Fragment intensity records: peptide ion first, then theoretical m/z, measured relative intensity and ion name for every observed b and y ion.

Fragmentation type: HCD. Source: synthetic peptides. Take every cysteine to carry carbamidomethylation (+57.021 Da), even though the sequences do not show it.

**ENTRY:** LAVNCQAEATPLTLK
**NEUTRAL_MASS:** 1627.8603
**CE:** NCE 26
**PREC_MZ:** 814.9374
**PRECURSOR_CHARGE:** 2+
Ion m/z  Height  label
147.113  12  y1
185.128  47  b2
260.197  16  y2
284.197  19  b3
361.245  22  y3
398.240  23  b4
474.329  3  y4
536.306  2  y10^2
558.270  12  b5
571.381  100  y5
616.321  23  y11^2
672.429  40  y6
673.343  33  y12^2
686.329  10  b6
722.877  27  y13^2
743.466  47  y7
757.366  8  b7
758.395  7  y14^2
872.509  62  y8
886.409  6  b8
943.546  85  y9
957.446  7  b9
1058.494  11  b10
1071.604  50  y10
1231.635  44  y11
1268.630  2  b12
1345.678  41  y12
1369.678  2  b13
1444.746  7  y13
1515.784  1  y14

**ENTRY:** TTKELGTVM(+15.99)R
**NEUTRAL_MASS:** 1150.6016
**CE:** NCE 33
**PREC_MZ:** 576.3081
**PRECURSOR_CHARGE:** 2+
Ion m/z  Height  label
175.119  7  y1
203.103  20  b2
322.154  5  y2
331.198  9  b3
421.223  4  y3
460.240  52  b4
475.260  87  y8^2
522.270  11  y4
525.784  17  y9^2
573.324  15  b5
579.292  84  y5
692.376  80  y6
731.393  3  b7
821.419  100  y7
949.514  34  y8

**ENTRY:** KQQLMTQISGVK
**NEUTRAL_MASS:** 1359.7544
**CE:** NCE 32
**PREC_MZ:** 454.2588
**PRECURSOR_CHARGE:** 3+
Ion m/z  Height  label
147.113  48  y1
193.113  3  b3^2
246.181  10  y2
249.655  2  b4^2
252.163  2  y5^2
257.161  10  b2
303.203  25  y3
315.176  1  b5^2
365.699  12  b6^2
366.716  5  y7^2
385.219  35  b3
390.235  100  y4
486.271  1  b8^2
498.303  90  b4
503.319  80  y5
629.344  29  b5
631.377  29  y6
730.392  5  b6
732.425  55  y7
858.450  8  b7
863.466  5  y8

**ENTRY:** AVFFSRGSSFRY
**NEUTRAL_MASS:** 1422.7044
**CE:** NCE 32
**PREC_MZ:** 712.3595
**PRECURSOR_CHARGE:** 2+
Ion m/z  Height  label
171.113  56  b2
182.081  13  y1
318.181  51  b3
338.182  5  y2
465.250  5  b4
480.238  4  y8^2
553.773  6  y9^2
572.283  9  y4
621.823  100  b11^2
627.307  22  y10^2
659.315  7  y5
676.841  7  y11^2
708.383  24  b6
716.336  63  y6
852.436  8  b8
939.468  18  b9
1086.537  19  b10

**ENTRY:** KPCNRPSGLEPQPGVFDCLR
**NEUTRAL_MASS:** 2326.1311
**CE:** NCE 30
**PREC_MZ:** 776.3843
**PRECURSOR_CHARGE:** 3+
Ion m/z  Height  label
175.119  3  y1
226.155  3  b2
405.202  2  y6^2
448.234  11  y3
482.239  28  y8^2
563.261  2  y4
570.285  41  b10^2
594.795  16  y10^2
618.811  13  b11^2
656.330  8  b5
682.841  60  b12^2
710.329  16  y5
759.878  2  b14^2
809.397  9  y6
809.412  9  b15^2
866.419  11  y7
940.460  3  b17^2
963.472  100  y8
1010.520  3  b9
1051.499  11  y18^2
1091.530  9  y9
1100.025  36  y19^2
1139.563  29  b10
1188.583  17  y10
1364.674  6  b12

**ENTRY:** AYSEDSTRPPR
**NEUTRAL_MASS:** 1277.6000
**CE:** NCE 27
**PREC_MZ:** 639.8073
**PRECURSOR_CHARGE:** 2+
Ion m/z  Height  label
175.119  20  y1
235.108  11  b2
322.140  4  b3
357.206  100  y6^2
369.224  50  y3
414.720  21  y7^2
522.757  9  y9^2
566.209  6  b5
910.390  39  b8

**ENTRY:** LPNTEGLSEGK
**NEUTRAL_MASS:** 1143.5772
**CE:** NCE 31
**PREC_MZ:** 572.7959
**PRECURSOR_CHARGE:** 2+
Ion m/z  Height  label
147.113  11  y1
204.134  16  y2
211.144  9  b2
325.187  3  b3
333.177  4  y3
420.209  10  y4
516.254  100  y10^2
533.293  2  y5
555.277  5  b5
590.314  17  y6
612.299  5  b6
719.357  12  y7
725.383  2  b7
820.405  16  y8
934.448  28  y9
1031.500  10  y10